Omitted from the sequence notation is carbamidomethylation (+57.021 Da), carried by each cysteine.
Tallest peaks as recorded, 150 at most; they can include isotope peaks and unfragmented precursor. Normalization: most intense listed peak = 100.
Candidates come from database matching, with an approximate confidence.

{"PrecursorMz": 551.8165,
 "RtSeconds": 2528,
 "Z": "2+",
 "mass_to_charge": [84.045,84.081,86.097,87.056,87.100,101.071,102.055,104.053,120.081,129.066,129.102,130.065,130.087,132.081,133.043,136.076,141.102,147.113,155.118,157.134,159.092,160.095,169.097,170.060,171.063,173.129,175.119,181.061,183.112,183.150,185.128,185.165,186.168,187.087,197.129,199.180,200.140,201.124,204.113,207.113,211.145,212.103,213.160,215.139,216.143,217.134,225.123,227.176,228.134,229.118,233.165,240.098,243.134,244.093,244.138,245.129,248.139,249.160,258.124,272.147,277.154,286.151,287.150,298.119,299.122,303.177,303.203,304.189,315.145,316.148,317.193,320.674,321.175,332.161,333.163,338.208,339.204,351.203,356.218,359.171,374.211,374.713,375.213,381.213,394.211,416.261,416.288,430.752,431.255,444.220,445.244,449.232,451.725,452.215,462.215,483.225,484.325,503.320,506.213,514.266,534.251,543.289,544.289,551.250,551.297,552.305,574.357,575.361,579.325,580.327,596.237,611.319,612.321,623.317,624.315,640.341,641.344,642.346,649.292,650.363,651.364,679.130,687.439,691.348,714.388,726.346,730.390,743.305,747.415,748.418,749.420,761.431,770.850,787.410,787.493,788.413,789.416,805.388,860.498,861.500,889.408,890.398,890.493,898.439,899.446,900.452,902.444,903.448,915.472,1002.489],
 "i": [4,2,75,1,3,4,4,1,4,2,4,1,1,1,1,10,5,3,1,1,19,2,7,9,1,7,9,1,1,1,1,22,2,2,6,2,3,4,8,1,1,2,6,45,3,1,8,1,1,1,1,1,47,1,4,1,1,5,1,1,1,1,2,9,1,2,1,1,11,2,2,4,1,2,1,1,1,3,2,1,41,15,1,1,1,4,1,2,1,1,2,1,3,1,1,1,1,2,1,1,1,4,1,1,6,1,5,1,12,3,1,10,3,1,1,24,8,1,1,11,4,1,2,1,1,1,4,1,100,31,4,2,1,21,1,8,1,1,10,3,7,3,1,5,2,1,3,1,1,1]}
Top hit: EIIPAYLQR, 0.99
Modifications: none
Molecular formula: C51H83N13O14
Precursor mass error: +0.2 ppm
Backbone bonds with an ion: 7 of 8
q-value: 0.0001
Taxon: Synechocystis sp.
Fragment assignments:
immonium E-H2O 84.05
immonium L/I 86.10
immonium L/I iso1 87.10
immonium Q 101.07
a1 102.06
immonium Y 136.08
int(PA-CO) 141.10
int(PA) 169.10
y1 175.12
int(IP-CO) 183.15
int(II-CO) 199.18
int(IP) 211.15
a2 215.14
a2 iso1 216.14
b2-H2O 225.12
int(II) 227.18
b2 243.13
b2 iso1 244.14
int(YL-CO) 249.16
int(YL) 277.15
y2-NH3 286.15
y2 303.18
int(PAY) 332.16
int(PAY) iso1 333.16
b3-H2O 338.21
b3 356.22
y6^2 374.21
y6^2 iso1 374.71
y6^2 iso2 375.21
y3 416.26
y7^2 430.75
y7^2 iso1 431.26
int(IPAY) 445.24
y4 579.33
y4 iso1 580.33
y5 650.36
y5 iso1 651.36
y6-NH3 730.39
y6 747.42
y6 iso1 748.42
y6 iso2 749.42
y7 860.50
y7 iso1 861.50
Likely interfering peptide: VIYDPYGFK/2 at m/z 551.28, with y1 147.11, b2 213.16, y3 351.20, y4 514.27, y5 611.32, y6 726.35, y7 889.41, y8 1002.49

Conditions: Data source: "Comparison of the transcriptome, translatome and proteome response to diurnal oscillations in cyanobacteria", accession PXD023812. Sampled organism(s): Synechocystis sp. PCC 6803 substr. GT-I. Sample conditions: strain: PCC 6803 substrain GT-I; material: cells; medium: BG-11; setting: turbidostat photobioreactor, artificial day-night light regime, 7% CO2. Protease: trypsin. These are HCD spectra acquired on Q Exactive HF.